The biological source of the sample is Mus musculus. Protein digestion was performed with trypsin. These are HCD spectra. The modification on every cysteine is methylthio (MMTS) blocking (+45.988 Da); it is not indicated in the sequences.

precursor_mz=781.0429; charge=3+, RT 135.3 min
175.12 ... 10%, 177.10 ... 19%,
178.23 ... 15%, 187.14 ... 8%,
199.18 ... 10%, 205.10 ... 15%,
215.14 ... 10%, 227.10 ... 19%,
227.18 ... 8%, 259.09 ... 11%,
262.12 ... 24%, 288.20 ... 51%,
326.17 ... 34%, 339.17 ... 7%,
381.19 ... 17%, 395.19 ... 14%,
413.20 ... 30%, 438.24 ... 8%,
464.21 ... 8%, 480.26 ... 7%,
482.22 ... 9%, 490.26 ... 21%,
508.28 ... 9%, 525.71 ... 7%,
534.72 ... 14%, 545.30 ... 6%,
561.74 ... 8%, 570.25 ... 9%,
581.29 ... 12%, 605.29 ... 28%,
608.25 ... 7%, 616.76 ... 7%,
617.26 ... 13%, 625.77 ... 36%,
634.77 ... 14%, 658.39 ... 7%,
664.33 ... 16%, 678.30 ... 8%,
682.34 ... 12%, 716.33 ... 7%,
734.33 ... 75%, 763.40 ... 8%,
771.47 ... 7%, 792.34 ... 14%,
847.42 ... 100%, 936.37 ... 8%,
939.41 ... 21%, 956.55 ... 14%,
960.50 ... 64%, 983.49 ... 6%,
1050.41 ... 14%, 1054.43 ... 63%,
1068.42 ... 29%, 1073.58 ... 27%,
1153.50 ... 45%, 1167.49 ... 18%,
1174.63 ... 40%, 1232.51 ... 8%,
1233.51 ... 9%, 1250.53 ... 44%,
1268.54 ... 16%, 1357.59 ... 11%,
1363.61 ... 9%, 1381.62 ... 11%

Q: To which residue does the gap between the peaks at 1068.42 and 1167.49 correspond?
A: A gap of 99.07 fits valine (V), residue mass 99.07.

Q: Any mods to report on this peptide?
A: No, nothing to report.

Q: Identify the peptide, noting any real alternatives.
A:
* EEISDHENNVTILLEDSDLR (prob. 99%)

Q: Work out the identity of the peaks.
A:
175.12 y1
187.14 internal TI-CO
199.18 internal IL-CO
215.14 internal TI
227.18 internal IL
259.09 b2
288.20 y2
490.26 y4
525.71 b9-H2O++
534.72 b9++
605.29 y5
625.77 b11-H2O++
634.77 b11++
716.33 y6-H2O
734.33 y6
847.42 y7
936.37 b8-H2O
960.50 y8
1050.41 b9-H2O
1068.42 b9
1073.58 y9
1167.49 b10
1174.63 y10
1250.53 b11-H2O
1268.54 b11
1363.61 b12-H2O
1381.62 b12
Probable second peptide in the scan: GFGFVDFNSEEDAK (2+), giving b2 205.10, b3 262.12, y6 678.30, y7 792.34, y8 939.41, y9 1054.43, y10 1153.50, y12 1357.59